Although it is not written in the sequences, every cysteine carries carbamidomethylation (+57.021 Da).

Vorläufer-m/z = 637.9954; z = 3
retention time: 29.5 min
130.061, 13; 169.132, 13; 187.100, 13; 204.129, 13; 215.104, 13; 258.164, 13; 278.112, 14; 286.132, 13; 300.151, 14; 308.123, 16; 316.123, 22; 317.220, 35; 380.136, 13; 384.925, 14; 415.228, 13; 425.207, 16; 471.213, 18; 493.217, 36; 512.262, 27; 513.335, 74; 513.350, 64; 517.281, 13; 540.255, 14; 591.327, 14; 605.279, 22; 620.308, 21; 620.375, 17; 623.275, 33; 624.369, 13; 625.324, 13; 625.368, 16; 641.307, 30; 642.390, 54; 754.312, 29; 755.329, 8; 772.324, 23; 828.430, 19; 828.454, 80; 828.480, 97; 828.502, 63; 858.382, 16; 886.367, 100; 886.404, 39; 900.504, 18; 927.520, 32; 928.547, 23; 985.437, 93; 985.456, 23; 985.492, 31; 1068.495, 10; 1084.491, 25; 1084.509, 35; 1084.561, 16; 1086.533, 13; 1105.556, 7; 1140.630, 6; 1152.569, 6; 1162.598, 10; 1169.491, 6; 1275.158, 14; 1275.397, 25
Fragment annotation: 204.129 y2, 317.220 y3, 513.335 y5, 642.390 y6, 828.454 y7, 927.520 y8, 1140.630 y10, 215.104 b2, 772.324 b7, 886.367 b8, 985.437 b9, 493.217 b9^2, 1084.509 b10, 624.369 y6-H2O, 623.275 b6-H2O, 754.312 b7-H2O
Suggested sequence: DVTHSTMNVVWEPVLGK [very strong]
Mods: none
Molecular formula: C85H134N22O26S
Monoisotopic mass: 1910.9560 Da
Mass error: +4.4 ppm
Explained intensity: 42%
Bond coverage: 9 of 16
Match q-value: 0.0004
Protein match: Collagen alpha-1(XII) chain (Col12a1, Q60847)
Location: 1576-1592
Organism: Mus musculus
Neutral mass: 1910.964 Da
Order taken from the database: D1-V2, T3-M7, P13-V14, G16-K17

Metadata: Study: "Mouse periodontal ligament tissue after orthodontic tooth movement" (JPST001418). Sample species: Mus musculus. Experimental condition: strain: C57BL/6J; material: periodontal ligament, distal side (tension); treatment: orthodontic tooth movement (Ni-Ti coil spring, 25 gf); time: 14 days. Protein digestion was performed with trypsin. Measurements were performed with TripleTOF 5600 as the instrument.